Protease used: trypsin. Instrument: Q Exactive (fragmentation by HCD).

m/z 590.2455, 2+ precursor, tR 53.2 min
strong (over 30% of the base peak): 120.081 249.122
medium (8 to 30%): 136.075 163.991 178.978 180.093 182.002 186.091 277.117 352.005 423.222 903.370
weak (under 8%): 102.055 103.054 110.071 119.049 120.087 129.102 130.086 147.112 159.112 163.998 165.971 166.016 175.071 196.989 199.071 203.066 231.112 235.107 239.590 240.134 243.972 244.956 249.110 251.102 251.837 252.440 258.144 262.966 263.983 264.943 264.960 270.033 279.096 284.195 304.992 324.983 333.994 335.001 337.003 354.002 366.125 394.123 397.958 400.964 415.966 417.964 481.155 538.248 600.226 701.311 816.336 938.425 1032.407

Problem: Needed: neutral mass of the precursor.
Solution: 1178.476 Da, where the mass equals 2 times (m/z − 1.00728).

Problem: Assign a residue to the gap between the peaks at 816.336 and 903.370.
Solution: The residue matching the gap of 87.034 is serine (S), residue mass 87.032.

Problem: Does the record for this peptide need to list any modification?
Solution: No, there is none to report.

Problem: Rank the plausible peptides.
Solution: FESDYDFEK - 99%

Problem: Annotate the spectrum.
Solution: {"147.112": "y1", "423.222": "y3", "538.248": "y4", "701.311": "y5", "816.336": "y6", "903.370": "y7", "1032.407": "y8", "277.117": "b2", "129.102": "y1-H2O", "130.086": "y1-NH3", "258.144": "y2-H2O", "249.122": "a2", "175.071": "internal SD-CO", "203.066": "internal SD", "251.102": "internal DY-CO", "279.096": "internal DY", "366.125": "internal SDY", "394.123": "internal DYD", "481.155": "internal SDYD", "102.055": "Imm-E", "120.081": "Imm-F", "136.075": "Imm-Y"}

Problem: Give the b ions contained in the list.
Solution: b2.

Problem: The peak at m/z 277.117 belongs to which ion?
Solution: m/z 277.117: b2, the first 2 residues (FE), charge 1+.